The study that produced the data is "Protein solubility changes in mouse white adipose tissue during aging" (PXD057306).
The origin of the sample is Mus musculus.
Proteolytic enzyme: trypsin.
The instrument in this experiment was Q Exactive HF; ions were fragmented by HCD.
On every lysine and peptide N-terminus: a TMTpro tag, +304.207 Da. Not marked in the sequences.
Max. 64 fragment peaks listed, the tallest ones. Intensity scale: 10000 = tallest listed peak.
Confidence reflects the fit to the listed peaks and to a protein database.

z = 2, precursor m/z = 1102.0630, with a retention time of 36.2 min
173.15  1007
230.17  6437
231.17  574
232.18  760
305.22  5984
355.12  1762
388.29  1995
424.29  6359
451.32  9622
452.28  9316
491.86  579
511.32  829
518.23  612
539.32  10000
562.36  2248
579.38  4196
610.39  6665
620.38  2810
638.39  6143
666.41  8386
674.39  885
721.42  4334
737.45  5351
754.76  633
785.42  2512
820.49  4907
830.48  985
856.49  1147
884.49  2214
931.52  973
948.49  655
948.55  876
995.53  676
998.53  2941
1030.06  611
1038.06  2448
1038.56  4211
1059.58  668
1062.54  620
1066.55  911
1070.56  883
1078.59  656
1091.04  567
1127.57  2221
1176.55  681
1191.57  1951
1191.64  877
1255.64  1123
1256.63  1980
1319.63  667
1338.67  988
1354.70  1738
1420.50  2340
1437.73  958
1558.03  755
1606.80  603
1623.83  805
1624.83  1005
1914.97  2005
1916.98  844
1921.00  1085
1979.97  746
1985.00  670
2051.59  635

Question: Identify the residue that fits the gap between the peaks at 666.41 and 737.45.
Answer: Difference 71.04, in line with alanine (A) (residue mass 71.04).

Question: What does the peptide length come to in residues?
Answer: Its length is 13 residues.

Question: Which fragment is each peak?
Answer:
b2: 539.32
y1: 451.32
b1: 452.28
y3: 666.41
a3: 610.39
a1: 424.29
b3: 638.39
cleaved tag: 305.22
y4: 737.45
y5-CH4SO: 820.49
b4-CH4SO: 721.42
y2: 579.38
b6-CH4SO: 998.53
b3-H2O: 620.38
b4: 785.42
y2-NH3: 562.36
b7-CH4SO: 1127.57
y5: 884.49
b7: 1191.57
y9-CH4SO: 1354.70
y8: 1255.64
y8-CH4SO: 1191.64
y6-CH4SO: 948.55
a2: 511.32
b8: 1319.63
b5: 948.49
b6: 1062.54

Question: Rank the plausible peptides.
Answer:
  FSVM(ox)YNEQM(ox)ASQK 0.99

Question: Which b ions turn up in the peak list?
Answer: b1, b2, b3, b4, b5, b6, b7 and b8.

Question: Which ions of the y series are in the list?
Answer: y1, y2, y3, y4, y5 and y8.

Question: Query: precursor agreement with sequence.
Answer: That is an error of +7.6 ppm, since the calculated m/z is 1102.0546.